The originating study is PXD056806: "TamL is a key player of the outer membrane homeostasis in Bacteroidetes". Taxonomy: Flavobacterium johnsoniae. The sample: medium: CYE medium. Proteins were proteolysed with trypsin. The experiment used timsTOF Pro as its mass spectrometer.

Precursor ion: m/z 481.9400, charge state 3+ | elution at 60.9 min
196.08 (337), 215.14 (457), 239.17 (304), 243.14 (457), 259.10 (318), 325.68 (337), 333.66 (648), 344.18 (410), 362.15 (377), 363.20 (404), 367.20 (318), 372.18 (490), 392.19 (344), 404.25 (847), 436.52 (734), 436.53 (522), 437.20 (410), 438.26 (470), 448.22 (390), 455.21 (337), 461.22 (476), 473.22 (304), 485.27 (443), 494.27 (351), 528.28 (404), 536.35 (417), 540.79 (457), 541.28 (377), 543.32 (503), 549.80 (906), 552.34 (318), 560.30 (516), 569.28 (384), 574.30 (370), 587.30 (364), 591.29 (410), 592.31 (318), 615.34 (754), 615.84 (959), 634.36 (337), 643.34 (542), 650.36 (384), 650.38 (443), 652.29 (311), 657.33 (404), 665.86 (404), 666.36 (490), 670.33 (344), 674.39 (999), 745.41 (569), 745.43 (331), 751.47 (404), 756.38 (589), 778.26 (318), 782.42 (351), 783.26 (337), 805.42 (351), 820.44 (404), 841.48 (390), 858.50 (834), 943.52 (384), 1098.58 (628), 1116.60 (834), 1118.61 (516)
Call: LTLEEIANGVEKK
Certainty: confident
Modifications: none | Formula: C63H110N16O22 | Theoretical neutral mass: 1442.7981 Da | Precursor error: +0.1 ppm | Share of listed intensity explained: 37% | Cleavages seen: 8 of 12 | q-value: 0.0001 | Protein match: Chaperone protein DnaJ (dnaJ, A0A1M5JP39) | Residues the ladder does not order: N8-V10, E11-K13
Assignments: {"b2": 215.14, "LEE internal": 372.18, "y3": 404.25, "TLEE internal": 473.22, "y9-H2O++": 485.27, "y9++": 494.27, "y5-NH3": 543.32, "y10-H2O++": 549.80, "y11++": 615.34, "y11++ iso1": 615.84, "y12++": 665.86, "y12++ iso1": 666.36, "y6": 674.39, "y7": 745.41, "y8-NH3": 841.48, "y8": 858.50, "y10-H2O": 1098.58, "y10": 1116.60}